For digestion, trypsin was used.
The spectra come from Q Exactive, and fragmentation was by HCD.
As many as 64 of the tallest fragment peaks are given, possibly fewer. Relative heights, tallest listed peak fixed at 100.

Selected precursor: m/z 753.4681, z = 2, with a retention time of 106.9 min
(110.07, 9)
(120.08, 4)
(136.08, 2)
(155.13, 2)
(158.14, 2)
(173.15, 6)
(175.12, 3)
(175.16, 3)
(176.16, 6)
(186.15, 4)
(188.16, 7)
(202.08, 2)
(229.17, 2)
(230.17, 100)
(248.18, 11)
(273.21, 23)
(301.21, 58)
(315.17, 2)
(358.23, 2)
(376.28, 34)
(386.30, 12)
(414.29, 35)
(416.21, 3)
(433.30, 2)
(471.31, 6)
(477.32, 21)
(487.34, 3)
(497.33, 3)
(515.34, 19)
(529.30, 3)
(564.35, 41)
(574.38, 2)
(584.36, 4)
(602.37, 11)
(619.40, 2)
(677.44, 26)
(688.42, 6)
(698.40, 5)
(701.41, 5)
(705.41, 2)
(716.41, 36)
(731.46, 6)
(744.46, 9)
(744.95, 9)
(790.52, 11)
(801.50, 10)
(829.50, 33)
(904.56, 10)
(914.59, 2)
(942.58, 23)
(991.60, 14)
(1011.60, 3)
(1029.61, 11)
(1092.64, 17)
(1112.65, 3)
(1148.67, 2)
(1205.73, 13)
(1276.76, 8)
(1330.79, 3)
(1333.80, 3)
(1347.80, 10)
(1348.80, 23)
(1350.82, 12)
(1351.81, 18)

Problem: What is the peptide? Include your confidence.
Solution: {"[TMT6plex]-ALTSNLLSTK[TMT6plex]": "99%"}

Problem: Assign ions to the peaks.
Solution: 202.08: int SN, 230.17: cleaved tag, 273.21: a1, 301.21: b1, 315.17: int SNL, 376.28: y1, 386.30: a2, 414.29: b2, 416.21: int LTSN, 477.32: y2, 487.34: a3, 497.33: b3-H2O, 515.34: b3, 564.35: y3, 574.38: a4, 584.36: b4-H2O, 602.37: b4, 677.44: y4, 688.42: a5, 698.40: b5-H2O, 716.41: b5, 744.46: prec-H2O++, 744.95: prec-NH3++, 790.52: y5, 801.50: a6, 829.50: b6, 904.56: y6, 914.59: a7, 942.58: b7, 991.60: y7, 1011.60: b8-H2O, 1029.61: b8, 1092.64: y8, 1112.65: b9-H2O, 1205.73: y9

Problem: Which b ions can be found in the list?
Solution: b1, b2, b3, b4, b5, b6, b7 and b8.

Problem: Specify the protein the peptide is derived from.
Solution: Nesprin-2 (Syne2, Q6ZWQ0), residues 3396 to 3405.

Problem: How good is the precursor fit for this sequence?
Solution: The theoretical m/z is 753.4688, which gives an error of -0.9 ppm.